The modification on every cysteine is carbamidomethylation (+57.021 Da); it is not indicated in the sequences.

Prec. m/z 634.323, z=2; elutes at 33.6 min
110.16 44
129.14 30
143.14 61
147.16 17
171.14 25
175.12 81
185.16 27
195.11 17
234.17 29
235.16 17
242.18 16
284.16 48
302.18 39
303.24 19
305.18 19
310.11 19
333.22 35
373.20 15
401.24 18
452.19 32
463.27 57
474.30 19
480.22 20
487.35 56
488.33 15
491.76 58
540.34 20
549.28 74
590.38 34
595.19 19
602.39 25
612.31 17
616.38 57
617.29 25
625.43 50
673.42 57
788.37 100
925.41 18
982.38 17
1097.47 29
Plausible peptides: {"GIDGHDADAIKR": "99%"}
PTMs: none | Chemical formula: C52H86N18O19 | Monoisotopic mass: 1266.6317 Da | Backbone bonds with an ion: 9 of 11 | Measured neutral mass: 1266.631 Da | Order not shown by the fragments: G1-I2, A9-I10
Ion assignments: 110.16 = Imm-H, 143.14 = a2, 171.14 = b2, 175.12 = y1, 303.24 = y2, 452.19 = a5, 463.27 = y8^2, 480.22 = b5, 487.35 = y4, 488.33 = y4 13C, 491.76 = y9^2, 540.34 = y10-H2O^2, 549.28 = y10^2, 595.19 = b6, 602.39 = y5, 625.43 = precursor-H2O^2, 673.42 = y6, 788.37 = y7, 925.41 = y8, 982.38 = y9, 1097.47 = y10

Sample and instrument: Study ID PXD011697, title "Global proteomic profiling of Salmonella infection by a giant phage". organism=Salmonella phage SPN3US. Recorded for this sample: material: cells; medium: M9CA medium with glucose. Peptides were produced with trypsin as the protease. Mass spectrometer: Orbitrap Fusion Lumos. Fragment tolerance: 0.5 m/z.